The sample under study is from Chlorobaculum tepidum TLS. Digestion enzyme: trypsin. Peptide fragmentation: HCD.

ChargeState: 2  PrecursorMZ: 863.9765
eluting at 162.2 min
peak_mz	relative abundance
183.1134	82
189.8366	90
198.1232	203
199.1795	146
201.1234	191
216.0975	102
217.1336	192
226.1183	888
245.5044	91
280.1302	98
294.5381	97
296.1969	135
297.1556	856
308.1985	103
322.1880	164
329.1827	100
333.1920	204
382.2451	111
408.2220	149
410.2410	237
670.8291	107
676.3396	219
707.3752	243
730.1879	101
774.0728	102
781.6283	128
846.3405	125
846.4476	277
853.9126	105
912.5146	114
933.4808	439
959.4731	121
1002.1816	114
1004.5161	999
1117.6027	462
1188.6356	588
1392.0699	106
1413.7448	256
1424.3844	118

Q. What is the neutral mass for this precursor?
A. In daltons, 1725.938, from (m/z − 1.00728) × 2.

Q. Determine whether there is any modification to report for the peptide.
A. No modifications to list.

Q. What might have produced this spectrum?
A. LSLPQAIASGLNQTWK
Reliability: 0.99

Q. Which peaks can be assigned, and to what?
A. 183.1134 [b2-H2O]; 198.1232 [PQ-CO internal]; 201.1234 [b2]; 216.0975 [ASG internal]; 226.1183 [PQ internal]; 296.1969 [b3-H2O]; 297.1556 [PQA internal]; 329.1827 [IASG internal]; 333.1920 [y2]; 410.2410 [LPQA internal]; 676.3396 [y5]; 707.3752 [y13^2]; 846.4476 [y7]; 933.4808 [y8]; 1004.5161 [y9]; 1117.6027 [y10]; 1188.6356 [y11]; 1413.7448 [y13]

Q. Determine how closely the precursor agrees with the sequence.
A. Theoretical m/z 863.9780; mass error -1.7 ppm.